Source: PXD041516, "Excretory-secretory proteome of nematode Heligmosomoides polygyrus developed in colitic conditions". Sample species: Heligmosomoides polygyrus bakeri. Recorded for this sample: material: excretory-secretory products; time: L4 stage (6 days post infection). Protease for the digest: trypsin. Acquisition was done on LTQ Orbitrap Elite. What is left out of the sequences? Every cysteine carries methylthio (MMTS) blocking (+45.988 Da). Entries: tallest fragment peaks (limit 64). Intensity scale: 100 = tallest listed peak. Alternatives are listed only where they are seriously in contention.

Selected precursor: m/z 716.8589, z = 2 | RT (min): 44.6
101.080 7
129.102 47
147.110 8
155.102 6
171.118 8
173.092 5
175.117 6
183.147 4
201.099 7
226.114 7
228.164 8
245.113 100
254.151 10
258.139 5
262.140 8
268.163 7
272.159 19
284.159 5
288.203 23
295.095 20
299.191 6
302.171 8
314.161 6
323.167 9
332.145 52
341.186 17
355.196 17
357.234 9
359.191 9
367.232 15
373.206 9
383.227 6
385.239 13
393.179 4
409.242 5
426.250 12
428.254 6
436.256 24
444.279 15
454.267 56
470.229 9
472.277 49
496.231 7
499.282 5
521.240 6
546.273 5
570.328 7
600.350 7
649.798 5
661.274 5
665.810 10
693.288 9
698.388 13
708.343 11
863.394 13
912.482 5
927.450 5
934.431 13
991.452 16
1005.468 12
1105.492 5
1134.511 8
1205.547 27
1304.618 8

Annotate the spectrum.
y2 at 262.14 | y3 at 393.18 | y4 at 521.24 | y6 at 693.29 | y8 at 863.39 | y9 at 934.43 | y10 at 1005.47 | y11 at 1134.51 | y12 at 1205.55 | y13 at 1304.62 | b4 at 428.25 | b6 at 570.33 | b10 at 912.48 | y1-H2O at 129.10 | y2-NH3 at 245.11 | precursor-NH3++ at 708.34

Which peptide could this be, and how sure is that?
  KVAEAAGLGDQMDK [99%]

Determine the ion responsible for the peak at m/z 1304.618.
At m/z 1304.618: y13, corresponding to the last 13 residues (VAEAAGLGDQMDK), charge 1+.

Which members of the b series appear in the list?
b4, b6 and b10.

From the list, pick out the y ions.
y2, y3, y4, y6, y8, y9, y10, y11, y12 and y13.